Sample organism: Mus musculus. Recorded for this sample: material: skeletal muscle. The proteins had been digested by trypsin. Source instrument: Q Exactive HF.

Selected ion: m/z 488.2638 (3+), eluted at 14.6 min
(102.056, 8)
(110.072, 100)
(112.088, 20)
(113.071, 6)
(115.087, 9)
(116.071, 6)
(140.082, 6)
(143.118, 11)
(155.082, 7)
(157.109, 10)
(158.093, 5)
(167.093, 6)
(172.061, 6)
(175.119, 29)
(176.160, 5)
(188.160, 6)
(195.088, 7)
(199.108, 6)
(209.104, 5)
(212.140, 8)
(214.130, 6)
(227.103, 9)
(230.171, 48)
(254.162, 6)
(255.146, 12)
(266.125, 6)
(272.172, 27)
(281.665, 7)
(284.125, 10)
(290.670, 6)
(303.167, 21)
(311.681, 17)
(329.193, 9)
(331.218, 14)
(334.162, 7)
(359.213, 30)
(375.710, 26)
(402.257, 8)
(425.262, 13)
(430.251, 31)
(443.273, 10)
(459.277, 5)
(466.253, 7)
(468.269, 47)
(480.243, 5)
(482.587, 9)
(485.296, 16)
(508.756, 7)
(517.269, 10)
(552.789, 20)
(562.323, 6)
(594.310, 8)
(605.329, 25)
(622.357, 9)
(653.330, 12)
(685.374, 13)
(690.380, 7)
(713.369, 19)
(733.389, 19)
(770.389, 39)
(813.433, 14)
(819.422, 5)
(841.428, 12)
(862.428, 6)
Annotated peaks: 102.056 -> E immonium, 110.072 -> H immonium, 112.088 -> R-NH3 immonium, 155.082 -> GP internal, 157.109 -> y1-H2O, 158.093 -> y1-NH3, 167.093 -> HG-CO internal, 175.119 -> y1, 195.088 -> HG internal, 199.108 -> PE-CO internal, 209.104 -> AH internal, 214.130 -> GR internal, 227.103 -> PE internal, 230.171 -> cleaved tag, 254.162 -> y2-H2O, 255.146 -> y2-NH3, 266.125 -> GAH internal, 272.172 -> y2, 284.125 -> GPE internal, 303.167 -> y5-NH3^2+, 311.681 -> y5^2+, 331.218 -> a1, 359.213 -> b1, 375.710 -> y7^2+, 402.257 -> a2, 430.251 -> b2, 459.277 -> a3, 468.269 -> y4-NH3, 480.243 -> y9-NH3^2+, 482.587 -> parent-NH3^3+, 485.296 -> y4, 508.756 -> y10-NH3^2+, 517.269 -> y10^2+, 552.789 -> y11^2+, 605.329 -> y5-NH3, 622.357 -> y5, 685.374 -> a5, 713.369 -> b5, 733.389 -> y7-NH3, 770.389 -> b6, 813.433 -> a7, 841.428 -> b7, 862.428 -> y8-NH3
Candidates, best first:
  (+229.16)-EAGPEGAHGRPR: 99%
Mods: a TMT 6/10/11-plex tag on the N-terminus
Elemental formula: C58[13C]4H100N21[15N]O19
Monoisotopic mass: 1461.7640 Da
Backbone bonds with an ion: 8 of 11
Source protein: Alpha-taxilin (Txlna, Q6PAM1)
Location: 24-35
Measured neutral mass: 1461.770 Da
Order not fixed by the main ion series: G3-E5, G9-R10